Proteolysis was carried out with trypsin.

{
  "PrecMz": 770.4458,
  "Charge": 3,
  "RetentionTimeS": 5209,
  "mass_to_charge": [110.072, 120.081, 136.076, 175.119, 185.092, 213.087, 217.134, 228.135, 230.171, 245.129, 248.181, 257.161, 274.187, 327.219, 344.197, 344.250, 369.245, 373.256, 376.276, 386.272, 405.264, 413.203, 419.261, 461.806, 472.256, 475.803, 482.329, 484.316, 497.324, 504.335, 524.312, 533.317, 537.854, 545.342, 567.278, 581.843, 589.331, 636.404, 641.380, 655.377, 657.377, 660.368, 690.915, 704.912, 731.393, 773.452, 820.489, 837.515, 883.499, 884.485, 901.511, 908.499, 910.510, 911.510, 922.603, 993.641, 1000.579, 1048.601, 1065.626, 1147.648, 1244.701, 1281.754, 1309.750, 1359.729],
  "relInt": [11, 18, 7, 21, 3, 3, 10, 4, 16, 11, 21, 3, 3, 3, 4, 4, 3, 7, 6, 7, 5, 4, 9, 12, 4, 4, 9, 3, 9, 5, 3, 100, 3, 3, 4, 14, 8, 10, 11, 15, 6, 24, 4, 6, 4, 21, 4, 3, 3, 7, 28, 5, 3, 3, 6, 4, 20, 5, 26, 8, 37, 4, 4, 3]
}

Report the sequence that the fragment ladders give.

In neutral form, the 3+ precursor at m/z 770.4458 has a mass of 2308.316 Da.

The y ladder begins at 19.018 (water plus a proton) and is read from the C-terminus:
y1 175.119: +156.101 = R
y2 274.187: +99.068 = V
y3 373.256: +99.069 = V
y5 589.331: +216.075 = tentatively D + T, or E + S, order unknown
y6 660.368: +71.037 = A
y7 773.452: +113.084 = L/I
y8 901.511: +128.059 = Q
y9 1000.579: +99.068 = V
y10 1147.648: +147.069 = F
y11 1244.701: +97.053 = P
y12 1359.729: +115.028 = D
How far from the last y ion to MH+? 949.59 = a stretch that the mass alone does not identify

b ladder, starting at 1.007 for a proton, read from the N-terminus:
b1 386.272: +385.265 = R with the terminal +229.16
b? 837.515: +451.243 = a stretch that the mass alone does not identify
b? 1065.626: +228.111 = tentatively D + L/I, or E + V, or M + P, order unknown
b? 1309.750: +244.124 = tentatively F + P, or L/I + M, order unknown

From b 837.515, y 1359.729 and the neutral mass: 113.09 = L/I

Partial sequence: (+229.16)-R{451.243}LDPFVQLA{216.075}VVR. Any L could be I.

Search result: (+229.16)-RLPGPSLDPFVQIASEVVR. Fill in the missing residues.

451.243: LPGPS, 451.243 by calculation
216.075: SE, 216.075 by calculation
Calculated mass 2308.311 Da; observed 2308.316 Da.

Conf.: 99%
Assignments: 120.081 imm F | 175.119 y1+ | 185.092 int PS | 213.087 int DP | 217.134 int PF-CO | 228.135 int VQ | 230.171 cleaved tag | 245.129 int PF | 257.161 y2-NH3+ | 274.187 y2+ | 327.219 b4++ | 344.197 int PFV | 373.256 y3+ | 386.272 b1+ | 413.203 int PSLD | 419.261 b6++ | 472.256 int PFVQ | 475.803 b7++ | 482.329 b2-NH3+ | 524.312 b8-H2O++ | 533.317 b8++ | 567.278 int PGPSLD | 581.843 b9++ | 589.331 y5+ | 636.404 b4-NH3+ | 655.377 b10++ | 660.368 y6+ | 704.912 b11++ | 773.452 y7+ | 820.489 b6-NH3+ | 837.515 b6+ | 883.499 y8-H2O+ | 884.485 y8-NH3+ | 901.511 y8+ | 1000.579 y9+ | 1048.601 b8-NH3+ | 1065.626 b8+ | 1147.648 y10+ | 1244.701 y11+ | 1281.754 a10+ | 1309.750 b10+ | 1359.729 y12+